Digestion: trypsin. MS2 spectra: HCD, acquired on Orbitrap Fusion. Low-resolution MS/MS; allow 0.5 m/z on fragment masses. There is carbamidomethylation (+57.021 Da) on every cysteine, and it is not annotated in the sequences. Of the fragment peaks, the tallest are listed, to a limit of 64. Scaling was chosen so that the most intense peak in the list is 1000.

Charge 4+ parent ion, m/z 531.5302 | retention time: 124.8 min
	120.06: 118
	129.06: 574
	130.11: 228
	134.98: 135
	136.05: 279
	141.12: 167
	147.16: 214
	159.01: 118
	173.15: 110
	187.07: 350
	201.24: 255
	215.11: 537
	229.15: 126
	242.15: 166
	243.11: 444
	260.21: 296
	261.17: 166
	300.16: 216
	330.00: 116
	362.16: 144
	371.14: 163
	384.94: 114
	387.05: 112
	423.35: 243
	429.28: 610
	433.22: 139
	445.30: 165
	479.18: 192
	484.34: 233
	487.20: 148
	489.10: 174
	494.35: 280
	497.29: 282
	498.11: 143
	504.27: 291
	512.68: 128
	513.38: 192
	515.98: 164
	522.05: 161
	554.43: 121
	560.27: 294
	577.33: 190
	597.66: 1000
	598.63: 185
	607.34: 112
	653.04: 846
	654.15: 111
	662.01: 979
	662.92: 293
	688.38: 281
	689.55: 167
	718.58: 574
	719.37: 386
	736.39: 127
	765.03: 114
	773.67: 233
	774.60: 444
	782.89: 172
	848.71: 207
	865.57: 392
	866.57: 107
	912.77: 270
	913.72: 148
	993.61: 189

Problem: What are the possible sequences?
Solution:
* ADLEMQIESLKEELAYLK [0.99]

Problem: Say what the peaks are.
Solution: 136.05 = imm Y, 147.16 = y1+, 187.07 = b2+, 260.21 = y2+, 300.16 = b3+, 423.35 = y3+, 429.28 = b4+, 494.35 = y4+, 560.27 = b5+, 597.66 = y10++, 607.34 = y5+, 653.04 = y11-H2O++, 662.01 = y11++, 688.38 = b6+, 718.58 = y12++, 736.39 = y6+, 865.57 = y7+, 866.57 = y7+ iso1, 912.77 = y15++, 993.61 = y8+

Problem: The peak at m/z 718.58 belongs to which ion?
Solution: It is y12++ at m/z 718.58: the last 12 residues (IESLKEELAYLK), charge 2+.

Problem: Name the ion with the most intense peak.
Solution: Assignment for m/z 597.66: y10++, i.e. the last 10 residues (SLKEELAYLK), charge 2+.